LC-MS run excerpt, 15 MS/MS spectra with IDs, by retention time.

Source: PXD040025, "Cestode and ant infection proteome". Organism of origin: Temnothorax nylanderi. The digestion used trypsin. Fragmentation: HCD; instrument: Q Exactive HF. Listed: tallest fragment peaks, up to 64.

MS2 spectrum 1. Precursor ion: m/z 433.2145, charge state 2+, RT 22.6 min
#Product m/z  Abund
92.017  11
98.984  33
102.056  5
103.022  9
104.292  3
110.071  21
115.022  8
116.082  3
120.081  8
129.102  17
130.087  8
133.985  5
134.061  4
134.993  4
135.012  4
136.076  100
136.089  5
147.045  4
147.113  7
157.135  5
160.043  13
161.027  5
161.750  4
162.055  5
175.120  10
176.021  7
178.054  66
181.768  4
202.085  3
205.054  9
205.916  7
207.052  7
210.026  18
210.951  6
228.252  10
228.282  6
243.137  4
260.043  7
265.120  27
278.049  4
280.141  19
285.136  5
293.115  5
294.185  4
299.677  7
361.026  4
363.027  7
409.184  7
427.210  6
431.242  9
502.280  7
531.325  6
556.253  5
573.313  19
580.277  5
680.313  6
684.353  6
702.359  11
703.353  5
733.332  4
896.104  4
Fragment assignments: 136.076 (immonium Y), 265.120 (a2), 110.071 (immonium H), 280.141 (internal AAH), 573.313 (y5), 129.102 (y1-H2O), 702.359 (y6), 431.242 (y3), 130.087 (y1-NH3), 120.081 (immonium F), 502.280 (y4), 409.184 (internal EAAH), 147.113 (y1), 427.210 (internal AAHF), 684.353 (y6-H2O), 102.056 (immonium E), 293.115 (b2), 294.185 (y2)
First choice: YEAAHFK
ID confidence: near certain, 99%

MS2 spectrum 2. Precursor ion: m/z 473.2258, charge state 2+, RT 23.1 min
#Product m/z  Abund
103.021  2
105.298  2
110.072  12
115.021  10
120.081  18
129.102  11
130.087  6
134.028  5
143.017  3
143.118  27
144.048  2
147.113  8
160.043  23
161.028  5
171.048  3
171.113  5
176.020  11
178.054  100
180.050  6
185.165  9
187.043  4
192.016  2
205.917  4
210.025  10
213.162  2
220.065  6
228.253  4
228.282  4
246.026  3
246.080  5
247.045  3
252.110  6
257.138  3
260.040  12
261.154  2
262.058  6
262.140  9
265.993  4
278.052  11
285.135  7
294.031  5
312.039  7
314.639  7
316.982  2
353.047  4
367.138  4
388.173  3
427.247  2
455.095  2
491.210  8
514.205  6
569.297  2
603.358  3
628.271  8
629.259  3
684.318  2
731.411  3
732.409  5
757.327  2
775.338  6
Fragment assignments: 143.118 (a2), 120.081 (immonium F), 110.072 (immonium H), 129.102 (y1-H2O), 262.140 (y2), 147.113 (y1), 491.210 (y4), 628.271 (y5), 314.639 (y5++), 130.087 (y1-NH3), 775.338 (y6), 514.205 (internal FHND), 171.113 (b2), 367.138 (internal HND), 388.173 (y6++), 684.318 (b6), 757.327 (y6-H2O)
First choice: GIFHNDDK
ID confidence: near certain, 98%

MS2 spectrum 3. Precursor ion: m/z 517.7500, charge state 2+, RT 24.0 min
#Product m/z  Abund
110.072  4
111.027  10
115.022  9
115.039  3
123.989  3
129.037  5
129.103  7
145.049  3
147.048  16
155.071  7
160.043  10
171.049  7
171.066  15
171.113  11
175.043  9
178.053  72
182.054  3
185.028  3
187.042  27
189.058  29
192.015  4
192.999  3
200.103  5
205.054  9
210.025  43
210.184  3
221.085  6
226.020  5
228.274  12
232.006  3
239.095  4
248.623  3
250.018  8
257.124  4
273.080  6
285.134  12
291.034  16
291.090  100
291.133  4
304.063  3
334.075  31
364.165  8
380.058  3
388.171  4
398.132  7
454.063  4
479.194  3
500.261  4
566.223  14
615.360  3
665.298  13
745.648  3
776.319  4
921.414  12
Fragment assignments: 566.223 (y5), 665.298 (y6), 921.414 (y9), 171.113 (b2), 364.165 (y3), 129.103 (y1-H2O), 776.319 (y7-NH3), 388.171 (y7-H2O++), 479.194 (y4)
First choice: IGAQVSDC(cam)GK
ID confidence: very likely, 90%

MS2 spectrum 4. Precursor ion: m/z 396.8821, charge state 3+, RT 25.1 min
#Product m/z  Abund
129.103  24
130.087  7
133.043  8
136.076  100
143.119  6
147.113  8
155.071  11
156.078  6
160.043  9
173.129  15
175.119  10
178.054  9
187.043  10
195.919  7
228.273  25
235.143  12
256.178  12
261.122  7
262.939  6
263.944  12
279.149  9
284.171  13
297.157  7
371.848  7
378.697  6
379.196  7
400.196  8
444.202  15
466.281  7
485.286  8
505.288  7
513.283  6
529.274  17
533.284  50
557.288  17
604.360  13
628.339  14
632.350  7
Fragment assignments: 136.076 (immonium Y), 533.284 (b5), 129.103 (y1-H2O), 557.288 (y4), 444.202 (y3), 604.360 (a6), 284.171 (y2), 256.178 (b2), 279.149 (y4++), 133.043 (immonium C(cam)), 147.113 (y1), 505.288 (a5), 130.087 (y1-NH3), 632.350 (b6)
First choice: RVYGGVLC(cam)HK
ID confidence: near certain, 99%

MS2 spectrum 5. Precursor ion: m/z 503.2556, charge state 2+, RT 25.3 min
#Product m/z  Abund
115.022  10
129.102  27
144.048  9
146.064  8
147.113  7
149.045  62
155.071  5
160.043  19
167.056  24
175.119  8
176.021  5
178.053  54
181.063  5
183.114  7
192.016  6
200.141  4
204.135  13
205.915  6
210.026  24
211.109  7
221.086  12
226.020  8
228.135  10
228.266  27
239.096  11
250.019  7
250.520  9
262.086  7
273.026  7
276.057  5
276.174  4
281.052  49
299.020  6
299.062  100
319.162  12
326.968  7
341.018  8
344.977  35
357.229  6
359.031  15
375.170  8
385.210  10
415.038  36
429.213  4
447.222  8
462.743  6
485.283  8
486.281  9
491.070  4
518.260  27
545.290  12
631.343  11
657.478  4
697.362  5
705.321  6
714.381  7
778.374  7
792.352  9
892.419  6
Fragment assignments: 518.260 (y5), 129.102 (y1-H2O), 204.135 (y2), 319.162 (y3), 631.343 (y6), 228.135 (b2), 447.222 (y4), 375.170 (b3), 211.109 (b2-NH3), 778.374 (y7), 714.381 (y7-CH4SO), 147.113 (y1), 892.419 (y8), 200.141 (a2), 429.213 (y4-H2O)
First choice: LNM(ox)LAQDGK
ID confidence: very likely, 90%

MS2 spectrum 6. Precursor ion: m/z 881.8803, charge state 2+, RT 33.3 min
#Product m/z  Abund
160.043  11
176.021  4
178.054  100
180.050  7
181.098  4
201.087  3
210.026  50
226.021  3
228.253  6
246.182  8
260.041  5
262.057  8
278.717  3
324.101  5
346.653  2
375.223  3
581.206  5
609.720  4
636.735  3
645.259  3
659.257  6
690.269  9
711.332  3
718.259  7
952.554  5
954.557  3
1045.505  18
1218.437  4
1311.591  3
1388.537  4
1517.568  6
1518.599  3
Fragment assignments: 1045.505 (y9), 690.269 (a5), 246.182 (y2), 718.259 (b5), 1517.568 (b12), 659.257 (b10++), 324.101 (b2), 581.206 (b4), 609.720 (b9++), 1388.537 (b11), 1218.437 (b9), 1311.591 (y11), 375.223 (y3), 711.332 (y12-H2O++)
First choice: YC(cam)QEHPC(cam)ENVAEVK
ID confidence: near certain, 99%

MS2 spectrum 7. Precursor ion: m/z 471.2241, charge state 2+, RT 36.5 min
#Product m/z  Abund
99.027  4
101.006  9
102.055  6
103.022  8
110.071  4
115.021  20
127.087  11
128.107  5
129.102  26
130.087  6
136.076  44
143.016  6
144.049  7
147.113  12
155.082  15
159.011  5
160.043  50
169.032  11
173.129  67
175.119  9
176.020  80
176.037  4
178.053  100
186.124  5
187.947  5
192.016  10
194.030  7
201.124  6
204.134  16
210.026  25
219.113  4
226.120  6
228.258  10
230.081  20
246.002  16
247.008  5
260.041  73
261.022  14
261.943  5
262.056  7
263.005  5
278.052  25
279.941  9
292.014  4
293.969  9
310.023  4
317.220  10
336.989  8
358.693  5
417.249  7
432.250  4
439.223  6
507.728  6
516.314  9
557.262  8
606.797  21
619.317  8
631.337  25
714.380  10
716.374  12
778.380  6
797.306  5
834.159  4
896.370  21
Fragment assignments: 136.076 (immonium Y), 631.337 (y5), 714.380 (y6-CH4SO), 175.119 (y1), 516.314 (y4), 417.249 (y3), 439.223 (precursor-CH4SO++), 778.380 (y6), 102.055 (immonium E)
First choice: YM(ox)DVIER
ID confidence: very likely, 90%

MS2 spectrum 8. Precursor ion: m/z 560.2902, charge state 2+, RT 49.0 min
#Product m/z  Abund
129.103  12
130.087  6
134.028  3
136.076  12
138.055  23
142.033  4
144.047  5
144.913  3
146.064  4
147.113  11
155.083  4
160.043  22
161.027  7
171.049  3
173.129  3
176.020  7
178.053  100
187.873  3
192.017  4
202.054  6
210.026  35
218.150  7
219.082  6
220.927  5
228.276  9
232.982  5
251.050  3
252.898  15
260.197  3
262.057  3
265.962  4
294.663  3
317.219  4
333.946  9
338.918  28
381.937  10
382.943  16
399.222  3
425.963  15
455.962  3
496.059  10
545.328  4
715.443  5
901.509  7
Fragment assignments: 129.103 (y1-H2O), 147.113 (y1), 901.509 (y9), 218.150 (y2), 130.087 (y1-NH3), 219.082 (b2), 715.443 (y7), 545.328 (y5), 317.219 (y3), 155.083 (b2-CH4SO)
First choice: AM(ox)GEAVDLVAK
ID confidence: very likely, 90%

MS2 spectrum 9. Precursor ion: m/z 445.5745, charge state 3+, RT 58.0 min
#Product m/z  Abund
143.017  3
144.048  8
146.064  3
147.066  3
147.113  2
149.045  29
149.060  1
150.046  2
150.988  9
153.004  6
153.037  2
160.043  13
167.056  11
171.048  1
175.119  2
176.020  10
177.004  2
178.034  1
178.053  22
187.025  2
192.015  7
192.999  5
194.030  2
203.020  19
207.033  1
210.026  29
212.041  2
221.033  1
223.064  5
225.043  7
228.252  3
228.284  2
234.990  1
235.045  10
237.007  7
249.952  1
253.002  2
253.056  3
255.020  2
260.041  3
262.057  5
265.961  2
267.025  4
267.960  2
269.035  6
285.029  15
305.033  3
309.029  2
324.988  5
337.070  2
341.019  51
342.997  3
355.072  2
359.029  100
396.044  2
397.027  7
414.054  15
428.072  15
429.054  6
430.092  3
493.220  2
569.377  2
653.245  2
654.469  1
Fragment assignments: 569.377 (b5), 493.220 (y4), 175.119 (y1), 653.245 (y5)
First choice: RLLVSLC(cam)C(cam)ASR
ID confidence: very likely, 90%

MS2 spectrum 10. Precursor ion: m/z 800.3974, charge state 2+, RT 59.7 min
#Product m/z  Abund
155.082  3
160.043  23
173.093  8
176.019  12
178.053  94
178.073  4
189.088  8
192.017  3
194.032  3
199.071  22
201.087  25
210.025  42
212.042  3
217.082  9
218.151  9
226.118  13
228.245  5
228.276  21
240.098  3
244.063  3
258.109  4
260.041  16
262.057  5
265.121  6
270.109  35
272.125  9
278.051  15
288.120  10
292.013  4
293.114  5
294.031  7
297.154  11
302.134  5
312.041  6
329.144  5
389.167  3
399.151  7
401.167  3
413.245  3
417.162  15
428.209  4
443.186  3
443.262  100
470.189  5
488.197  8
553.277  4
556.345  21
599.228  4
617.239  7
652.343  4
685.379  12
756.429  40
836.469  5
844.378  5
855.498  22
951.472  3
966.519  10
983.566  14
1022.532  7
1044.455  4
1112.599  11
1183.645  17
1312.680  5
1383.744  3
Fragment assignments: 443.262 (y4), 756.429 (y7), 270.109 (b3-H2O), 201.087 (internal AE), 855.498 (y8), 199.071 (b2-H2O), 556.345 (y5), 1183.645 (y11), 417.162 (b4), 983.566 (y9), 226.118 (internal PQ), 685.379 (y6), 1112.599 (y10), 966.519 (y9-NH3), 288.120 (b3), 217.082 (b2), 272.125 (internal AEA), 218.151 (y2), 173.093 (internal TA), 488.197 (b5), 189.088 (a2), 617.239 (b6), 399.151 (b4-H2O), 329.144 (internal AEQ), 302.134 (internal TAE), 1312.680 (y12), 844.378 (b8), 470.189 (b5-H2O), 258.109 (internal EQ), 599.228 (b6-H2O), 1044.455 (b10), 401.167 (internal AEAE), 240.098 (internal EQ-H2O), 155.082 (internal TA-H2O), 389.167 (a4)
First choice: DTAEAEQVAELPQAK
ID confidence: near certain, 99%

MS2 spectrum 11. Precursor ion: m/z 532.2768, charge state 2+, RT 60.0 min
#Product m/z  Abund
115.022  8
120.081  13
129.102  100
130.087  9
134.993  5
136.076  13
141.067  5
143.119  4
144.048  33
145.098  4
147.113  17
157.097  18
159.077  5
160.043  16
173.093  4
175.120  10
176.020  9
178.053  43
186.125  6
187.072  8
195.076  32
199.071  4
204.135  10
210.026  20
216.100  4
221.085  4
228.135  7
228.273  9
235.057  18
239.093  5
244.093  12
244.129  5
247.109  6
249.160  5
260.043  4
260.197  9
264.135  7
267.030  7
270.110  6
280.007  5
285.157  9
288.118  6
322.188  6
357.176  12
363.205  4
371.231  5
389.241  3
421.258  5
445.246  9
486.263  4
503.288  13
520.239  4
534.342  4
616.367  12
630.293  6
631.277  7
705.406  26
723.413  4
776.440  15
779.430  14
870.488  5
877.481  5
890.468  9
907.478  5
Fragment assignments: 705.406 (y6), 776.440 (y7), 120.081 (immonium F), 175.120 (y1), 187.072 (b2), 288.118 (b3), 322.188 (y2), 270.110 (b3-H2O), 159.077 (a2), 877.481 (y8), 421.258 (y3), 534.342 (y4)
First choice: ADTAGNLVFR
ID confidence: very likely, 90%

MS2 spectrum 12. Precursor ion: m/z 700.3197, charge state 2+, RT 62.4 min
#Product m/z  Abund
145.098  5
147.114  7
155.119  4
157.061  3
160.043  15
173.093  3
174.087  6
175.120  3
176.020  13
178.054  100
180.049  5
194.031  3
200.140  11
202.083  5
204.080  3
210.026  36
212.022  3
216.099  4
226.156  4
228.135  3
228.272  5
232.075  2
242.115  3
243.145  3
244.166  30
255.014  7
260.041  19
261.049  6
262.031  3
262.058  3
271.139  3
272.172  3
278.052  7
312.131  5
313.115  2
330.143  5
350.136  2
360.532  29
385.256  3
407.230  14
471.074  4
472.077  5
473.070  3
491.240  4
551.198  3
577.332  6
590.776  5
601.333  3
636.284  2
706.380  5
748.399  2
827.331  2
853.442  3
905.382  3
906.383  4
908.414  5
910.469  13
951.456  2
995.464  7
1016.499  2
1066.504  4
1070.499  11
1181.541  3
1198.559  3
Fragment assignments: 244.166 (y2), 407.230 (y3), 910.469 (y8), 1070.499 (y9), 147.114 (y1), 577.332 (y5), 174.087 (a2), 706.380 (y6), 590.776 (y10-H2O++), 202.083 (b2), 330.143 (b3), 312.131 (b3-H2O), 226.156 (y2-H2O), 1181.541 (y10-NH3), 1198.559 (y10), 853.442 (y7), 313.115 (b3-NH3)
First choice: NSQC(cam)GFEGIYPK
ID confidence: near certain, 99%

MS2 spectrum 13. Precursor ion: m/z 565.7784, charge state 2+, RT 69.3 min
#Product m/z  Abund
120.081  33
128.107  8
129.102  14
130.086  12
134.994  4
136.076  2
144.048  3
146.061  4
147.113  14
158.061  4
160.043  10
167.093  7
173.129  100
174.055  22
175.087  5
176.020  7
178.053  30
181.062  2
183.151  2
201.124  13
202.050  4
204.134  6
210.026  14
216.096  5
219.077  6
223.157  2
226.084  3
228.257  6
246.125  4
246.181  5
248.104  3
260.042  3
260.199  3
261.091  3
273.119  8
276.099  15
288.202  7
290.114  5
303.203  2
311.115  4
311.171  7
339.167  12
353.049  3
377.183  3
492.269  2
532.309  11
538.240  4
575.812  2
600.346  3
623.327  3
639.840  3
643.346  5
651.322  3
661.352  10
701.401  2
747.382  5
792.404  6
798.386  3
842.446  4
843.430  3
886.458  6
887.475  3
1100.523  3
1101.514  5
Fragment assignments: 129.102 (y1-H2O), 147.113 (y1), 130.086 (y1-NH3), 339.167 (b3), 532.309 (y5), 661.352 (y6), 311.171 (a3), 643.346 (y6-H2O), 887.475 (y8-H2O), 260.199 (y2), 226.084 (b2)
First choice: (pyro)-QNLMEGTNIK
ID confidence: near certain, 99%

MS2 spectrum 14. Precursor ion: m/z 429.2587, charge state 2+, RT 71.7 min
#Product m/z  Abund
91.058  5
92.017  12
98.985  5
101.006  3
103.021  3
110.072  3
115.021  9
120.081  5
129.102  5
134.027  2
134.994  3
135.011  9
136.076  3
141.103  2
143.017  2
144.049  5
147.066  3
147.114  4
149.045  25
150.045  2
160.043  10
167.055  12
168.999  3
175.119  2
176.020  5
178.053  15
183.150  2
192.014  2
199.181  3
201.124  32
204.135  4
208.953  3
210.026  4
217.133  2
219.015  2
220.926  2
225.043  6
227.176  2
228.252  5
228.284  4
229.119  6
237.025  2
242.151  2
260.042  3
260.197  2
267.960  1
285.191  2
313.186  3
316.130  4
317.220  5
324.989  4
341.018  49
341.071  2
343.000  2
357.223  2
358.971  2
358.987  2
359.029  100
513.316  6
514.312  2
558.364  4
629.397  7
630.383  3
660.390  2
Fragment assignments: 201.124 (a2), 629.397 (y7), 229.119 (b2), 317.220 (y3), 129.102 (y1-H2O), 558.364 (y6), 147.114 (y1), 204.135 (y2)
First choice: DLAGAIIGK
ID confidence: very likely, 90%

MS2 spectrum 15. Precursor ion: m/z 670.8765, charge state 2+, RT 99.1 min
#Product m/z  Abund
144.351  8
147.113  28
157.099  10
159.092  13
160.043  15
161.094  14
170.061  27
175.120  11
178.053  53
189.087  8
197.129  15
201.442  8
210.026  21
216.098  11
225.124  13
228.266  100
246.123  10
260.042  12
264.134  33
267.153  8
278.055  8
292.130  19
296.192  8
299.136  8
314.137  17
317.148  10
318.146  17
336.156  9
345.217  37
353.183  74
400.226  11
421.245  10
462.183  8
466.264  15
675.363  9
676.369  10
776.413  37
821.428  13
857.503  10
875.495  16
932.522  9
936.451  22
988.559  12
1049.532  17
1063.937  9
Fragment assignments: 353.183 (b3), 776.413 (y7), 147.113 (y1), 875.495 (y8), 197.129 (a2), 466.264 (b4), 225.124 (b2), 988.559 (y9), 317.148 (internal TTN), 675.363 (y6), 336.156 (b3-NH3), 299.136 (internal TTN-H2O)
First choice: (pyro)-QLQLVTTNIEAK
ID confidence: near certain, 99%